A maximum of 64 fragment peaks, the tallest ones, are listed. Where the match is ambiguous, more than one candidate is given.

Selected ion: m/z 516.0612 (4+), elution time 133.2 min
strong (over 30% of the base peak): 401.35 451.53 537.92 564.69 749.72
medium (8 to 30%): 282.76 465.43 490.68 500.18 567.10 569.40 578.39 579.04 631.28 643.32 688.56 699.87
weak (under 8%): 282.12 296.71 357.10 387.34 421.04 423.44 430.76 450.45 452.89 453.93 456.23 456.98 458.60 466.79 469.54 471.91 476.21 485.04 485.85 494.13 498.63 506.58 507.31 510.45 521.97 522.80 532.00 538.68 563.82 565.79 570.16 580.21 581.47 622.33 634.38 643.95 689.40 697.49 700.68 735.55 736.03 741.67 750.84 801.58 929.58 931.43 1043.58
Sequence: (tmtpro)-YYGLQILENVIK(tmtpro)
Estimated probability: 99%
Other possibilities: none close
Mods: a TMTpro tag on the N-terminus and a TMTpro tag on K12; Formula: C85[13C]14H159N17[15N]4O25; Explained intensity: 65%; Backbone bonds with an ion: 9 of 11; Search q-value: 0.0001; Taxon: Mus musculus; Precursor neutral mass: 2060.216 Da; Order not shown by the fragments: Y1-G3
Fragment annotation: {"b10++": 749.72, "y1": 451.53, "y2": 564.69, "b4++": 401.35, "y2++": 282.76, "y8++": 631.28, "b5++": 465.43, "b7++": 578.39, "b8++": 643.32, "b9++": 699.87, "y7++": 567.10, "b3": 688.56, "b7-H2O++": 569.40, "b6++": 521.97, "b4": 801.58, "b5": 929.58, "y2 isotope": 565.79, "b3 isotope": 689.40}

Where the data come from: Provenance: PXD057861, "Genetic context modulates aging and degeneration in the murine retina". Sample species: Mus musculus. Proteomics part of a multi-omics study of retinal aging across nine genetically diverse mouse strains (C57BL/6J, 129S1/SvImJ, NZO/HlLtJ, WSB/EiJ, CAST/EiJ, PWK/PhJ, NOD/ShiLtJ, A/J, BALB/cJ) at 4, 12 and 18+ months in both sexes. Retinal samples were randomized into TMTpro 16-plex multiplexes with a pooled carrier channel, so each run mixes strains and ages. Proteins were digested with trypsin. Acquired on Orbitrap Eclipse with CID. Fragment m/z values are accurate only to about 0.5.